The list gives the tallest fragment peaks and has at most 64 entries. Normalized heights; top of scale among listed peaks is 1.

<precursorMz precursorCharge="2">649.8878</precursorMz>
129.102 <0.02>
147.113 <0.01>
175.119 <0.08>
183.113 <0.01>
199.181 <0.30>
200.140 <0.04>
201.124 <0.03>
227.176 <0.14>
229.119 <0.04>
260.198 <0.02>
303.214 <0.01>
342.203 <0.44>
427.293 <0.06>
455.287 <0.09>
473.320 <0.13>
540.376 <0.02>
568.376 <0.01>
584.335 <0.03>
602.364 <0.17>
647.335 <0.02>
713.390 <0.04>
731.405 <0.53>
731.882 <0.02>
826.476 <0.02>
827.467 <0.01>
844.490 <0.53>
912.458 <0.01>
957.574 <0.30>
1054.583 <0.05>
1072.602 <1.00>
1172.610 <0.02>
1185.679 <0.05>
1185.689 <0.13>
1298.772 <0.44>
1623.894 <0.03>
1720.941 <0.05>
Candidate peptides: {"LLDLLEEGLKR": 0.99}
Modifications: none | Chemical formula: C58H103N15O18 | Mass error: +0.4 ppm | Bonds covered: 9 of 10 | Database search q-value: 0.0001 | Source protein: Probable arginine--tRNA ligase, cytoplasmic (LOC113497820, A0A7E5VYG1) | Residues: 486-496 | Species: Trichoplusia ni | Neutral mass: 1297.761 Da | Order not fixed by the main ion series: G8-L9
Fragment ions: 1072.602 (y(9)) | 731.405 (y(6)) | 844.490 (y(7)) | 1298.772 (precursor) | 342.203 (b(3)) | 199.181 (a(2)) | 957.574 (y(8)) | 602.364 (y(5)) | 227.176 (b(2)) | 473.320 (y(4)) | 455.287 (b(4)) | 175.119 (y(1)) | 427.293 (a(4)) | 1185.679 (y(10)) | 1054.583 (y(9)-H2O) | 713.390 (y(6)-H2O) | 229.119 (internal LD) | 201.124 (internal LD-CO) | 540.376 (a(5)) | 826.476 (y(7)-H2O) | 303.214 (y(2)) | 827.467 (y(7)-NH3) | 568.376 (b(5))

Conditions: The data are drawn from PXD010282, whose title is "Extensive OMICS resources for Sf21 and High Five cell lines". Species in the dataset: Spodoptera frugiperda and Trichoplusia ni. Sample details: strain: High Five; material: cells; extract: tryptic peptides, high pH reversed-phase prefractionated; method: MaxQuant Andromeda peak list, HCD FTMS. Digestion of the proteins employed trypsin. These are deconvoluted peaks, so an ion of higher charge, the precursor included, can appear at its 1+ m/z.